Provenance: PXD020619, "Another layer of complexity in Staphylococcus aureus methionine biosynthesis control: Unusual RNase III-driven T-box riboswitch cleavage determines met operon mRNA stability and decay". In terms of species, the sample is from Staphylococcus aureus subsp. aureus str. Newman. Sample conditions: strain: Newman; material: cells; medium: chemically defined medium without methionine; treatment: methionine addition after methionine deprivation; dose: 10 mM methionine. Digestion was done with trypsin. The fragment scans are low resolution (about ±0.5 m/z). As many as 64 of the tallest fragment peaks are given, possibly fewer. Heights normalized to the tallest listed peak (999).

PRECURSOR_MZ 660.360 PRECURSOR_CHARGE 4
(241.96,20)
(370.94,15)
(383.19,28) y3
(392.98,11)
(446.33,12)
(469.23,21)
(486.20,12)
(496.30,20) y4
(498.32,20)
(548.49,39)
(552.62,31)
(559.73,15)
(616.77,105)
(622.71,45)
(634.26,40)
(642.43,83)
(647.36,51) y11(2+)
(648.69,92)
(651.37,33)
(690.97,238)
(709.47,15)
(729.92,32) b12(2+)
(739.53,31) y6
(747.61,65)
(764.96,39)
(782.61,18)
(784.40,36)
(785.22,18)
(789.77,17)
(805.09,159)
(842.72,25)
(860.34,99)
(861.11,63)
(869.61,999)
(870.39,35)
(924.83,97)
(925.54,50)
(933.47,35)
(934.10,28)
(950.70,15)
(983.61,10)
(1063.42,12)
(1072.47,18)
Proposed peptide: YILGQDK[+8.0142]YQVELLTNLDQLPTR[+10.0083]
Estimated confidence: low
Other candidates: none
Precursor neutral mass: 2637.411 Da